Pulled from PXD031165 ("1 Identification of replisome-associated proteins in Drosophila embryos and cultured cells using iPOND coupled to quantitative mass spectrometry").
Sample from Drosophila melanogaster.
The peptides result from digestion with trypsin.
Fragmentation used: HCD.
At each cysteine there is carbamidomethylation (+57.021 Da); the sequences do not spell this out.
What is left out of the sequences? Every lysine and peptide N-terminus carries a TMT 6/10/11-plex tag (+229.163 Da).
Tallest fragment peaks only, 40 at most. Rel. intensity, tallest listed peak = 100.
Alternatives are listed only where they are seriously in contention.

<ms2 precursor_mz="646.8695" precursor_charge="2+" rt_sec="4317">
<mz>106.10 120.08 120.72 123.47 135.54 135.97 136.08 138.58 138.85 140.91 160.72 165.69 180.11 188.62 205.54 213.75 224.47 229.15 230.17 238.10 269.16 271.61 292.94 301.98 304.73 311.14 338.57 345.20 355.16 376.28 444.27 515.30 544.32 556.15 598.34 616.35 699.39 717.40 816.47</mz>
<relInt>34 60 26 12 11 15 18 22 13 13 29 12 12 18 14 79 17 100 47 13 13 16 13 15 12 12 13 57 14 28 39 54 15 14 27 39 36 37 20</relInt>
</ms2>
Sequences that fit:
1) DVATTVFTPL (99%)
Modifications: only the fixed ones | Calculated monoisotopic mass: 1291.7227 Da | Error: +1.4 ppm | Explained intensity: 50% | Bonds covered: 7 of 9 | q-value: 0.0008 | Order not fixed by the main ion series: F7-T8, P9-L10
Annotated peaks: y2 = 229.15, F immonium = 120.08, b1 = 345.20, b3 = 515.30, cleaved tag = 230.17, b4 = 616.35, b2 = 444.27, b5 = 717.40, b5-H2O = 699.39, b4-H2O = 598.34, b6 = 816.47